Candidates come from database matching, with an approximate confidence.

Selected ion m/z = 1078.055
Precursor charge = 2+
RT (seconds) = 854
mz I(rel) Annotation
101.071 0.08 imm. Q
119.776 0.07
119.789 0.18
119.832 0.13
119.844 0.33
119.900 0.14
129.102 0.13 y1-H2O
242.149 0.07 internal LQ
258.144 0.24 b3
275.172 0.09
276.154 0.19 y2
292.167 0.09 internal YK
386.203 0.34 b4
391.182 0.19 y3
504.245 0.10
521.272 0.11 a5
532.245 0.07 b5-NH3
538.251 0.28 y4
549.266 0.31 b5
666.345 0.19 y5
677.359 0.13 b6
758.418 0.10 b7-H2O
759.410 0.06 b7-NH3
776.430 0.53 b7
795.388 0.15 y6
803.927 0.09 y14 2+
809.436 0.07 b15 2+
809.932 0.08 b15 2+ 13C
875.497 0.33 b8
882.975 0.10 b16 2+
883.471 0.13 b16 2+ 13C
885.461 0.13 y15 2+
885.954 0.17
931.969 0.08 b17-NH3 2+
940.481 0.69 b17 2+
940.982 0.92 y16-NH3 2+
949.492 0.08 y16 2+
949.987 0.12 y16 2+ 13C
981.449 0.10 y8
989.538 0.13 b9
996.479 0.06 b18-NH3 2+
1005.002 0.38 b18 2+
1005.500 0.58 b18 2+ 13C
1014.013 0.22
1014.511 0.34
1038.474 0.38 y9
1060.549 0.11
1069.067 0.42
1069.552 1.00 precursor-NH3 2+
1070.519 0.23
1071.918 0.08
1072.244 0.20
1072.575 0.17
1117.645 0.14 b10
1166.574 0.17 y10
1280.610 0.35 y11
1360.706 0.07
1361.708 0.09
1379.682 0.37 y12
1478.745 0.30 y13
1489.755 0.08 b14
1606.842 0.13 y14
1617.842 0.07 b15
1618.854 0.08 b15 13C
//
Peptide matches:
1) SGLQYKVVNKGGEEKFDEK	0.99
Chemical formula: C95H151N25O32
Calculated monoisotopic mass: 2154.0957 Da
Bonds covered: 15 of 18
Protein: Peptidyl-prolyl cis-trans isomerase (Amuc_1282, B2URM2)
Position in protein: 143-161

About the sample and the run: The biological source of the sample is Akkermansia muciniphila ATCC BAA-835. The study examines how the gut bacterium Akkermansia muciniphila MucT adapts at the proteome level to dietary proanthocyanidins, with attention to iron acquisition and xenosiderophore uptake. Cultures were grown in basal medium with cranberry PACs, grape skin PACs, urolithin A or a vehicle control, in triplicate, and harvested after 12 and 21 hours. Recorded for this sample: strain: MucT (ATCC BAA-835); material: cells; medium: basal medium; treatment: vehicle control; time: 21 h. Proteolytic enzyme: trypsin. The peptide ions were fragmented by HCD; the mass spectrometer was Orbitrap Exploris 480.